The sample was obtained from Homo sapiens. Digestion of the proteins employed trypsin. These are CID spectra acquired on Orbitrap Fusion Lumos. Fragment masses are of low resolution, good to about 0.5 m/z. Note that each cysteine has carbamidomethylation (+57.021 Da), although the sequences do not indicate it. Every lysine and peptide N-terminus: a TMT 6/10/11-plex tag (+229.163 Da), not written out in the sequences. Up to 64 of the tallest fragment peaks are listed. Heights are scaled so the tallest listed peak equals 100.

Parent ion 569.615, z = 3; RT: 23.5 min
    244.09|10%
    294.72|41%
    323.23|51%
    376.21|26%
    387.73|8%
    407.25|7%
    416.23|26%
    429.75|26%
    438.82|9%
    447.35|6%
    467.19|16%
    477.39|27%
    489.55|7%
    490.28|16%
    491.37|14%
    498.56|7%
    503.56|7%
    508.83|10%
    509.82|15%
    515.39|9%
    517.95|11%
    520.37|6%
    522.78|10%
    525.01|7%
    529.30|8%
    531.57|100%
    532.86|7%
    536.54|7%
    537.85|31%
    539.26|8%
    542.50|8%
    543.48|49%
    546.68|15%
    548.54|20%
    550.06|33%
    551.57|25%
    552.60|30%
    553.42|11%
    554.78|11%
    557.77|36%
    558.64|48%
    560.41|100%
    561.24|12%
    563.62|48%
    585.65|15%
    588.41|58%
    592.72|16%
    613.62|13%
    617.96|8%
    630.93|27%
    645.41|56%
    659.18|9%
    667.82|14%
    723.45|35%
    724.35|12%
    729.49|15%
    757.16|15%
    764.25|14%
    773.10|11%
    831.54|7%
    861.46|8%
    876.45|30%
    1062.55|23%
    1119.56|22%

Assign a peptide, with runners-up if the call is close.
ADDPTM[Oxidation]GEGPDK [0.99]

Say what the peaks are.
y1 (376.21); y2 (491.37); y3 (588.41); y3 2+ (294.72); y4 (645.41); y4 2+ (323.23); y5 2+ (387.73); y6 (831.54); b5 (729.49); b6 (876.45); b6 2+ (438.82); b7 2+ (467.19); b8 (1062.55); b9 (1119.56); b9 2+ (560.41); y6-H2O 2+ (407.25); b6-H2O 2+ (429.75); b8-H2O 2+ (522.78); b2 or y6 2+ (416.23); b8 2+ or y8-H2O 2+ (531.57); p-H2O 3+ (563.62)